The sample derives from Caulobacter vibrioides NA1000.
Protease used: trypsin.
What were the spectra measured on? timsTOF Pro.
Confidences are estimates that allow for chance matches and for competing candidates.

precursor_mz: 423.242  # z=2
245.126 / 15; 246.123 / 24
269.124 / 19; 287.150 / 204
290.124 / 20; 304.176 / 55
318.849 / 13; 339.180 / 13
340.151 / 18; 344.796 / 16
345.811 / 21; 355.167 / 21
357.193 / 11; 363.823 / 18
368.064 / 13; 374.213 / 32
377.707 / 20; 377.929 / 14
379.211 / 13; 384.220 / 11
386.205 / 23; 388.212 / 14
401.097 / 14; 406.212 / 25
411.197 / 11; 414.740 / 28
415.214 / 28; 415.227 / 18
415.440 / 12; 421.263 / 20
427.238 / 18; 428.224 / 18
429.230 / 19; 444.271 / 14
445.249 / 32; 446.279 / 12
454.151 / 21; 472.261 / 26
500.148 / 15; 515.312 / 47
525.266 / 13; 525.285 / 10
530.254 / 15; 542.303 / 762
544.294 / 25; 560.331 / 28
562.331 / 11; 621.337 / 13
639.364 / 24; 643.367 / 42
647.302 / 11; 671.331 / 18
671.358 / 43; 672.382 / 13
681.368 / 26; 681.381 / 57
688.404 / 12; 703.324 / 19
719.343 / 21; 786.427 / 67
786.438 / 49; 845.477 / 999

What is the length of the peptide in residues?
It contains 7 residues.

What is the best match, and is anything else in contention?
FRPAAQR
Est. probability: 98%
Other contenders: none

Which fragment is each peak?
b2-NH3+: 287.150
b2+: 304.176
y3+: 374.213
y4-H2O+: 427.238
y4-NH3+: 428.224
a4+: 444.271
y4+: 445.249
b4+: 472.261
b5-H2O+: 525.285
y5+: 542.303
a6+: 643.367
b6+: 671.358
y6-NH3+: 681.381

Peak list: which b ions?
b2, b4 and b6.

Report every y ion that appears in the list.
y3, y4 and y5.

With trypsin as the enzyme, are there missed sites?
Missed cleavages: none.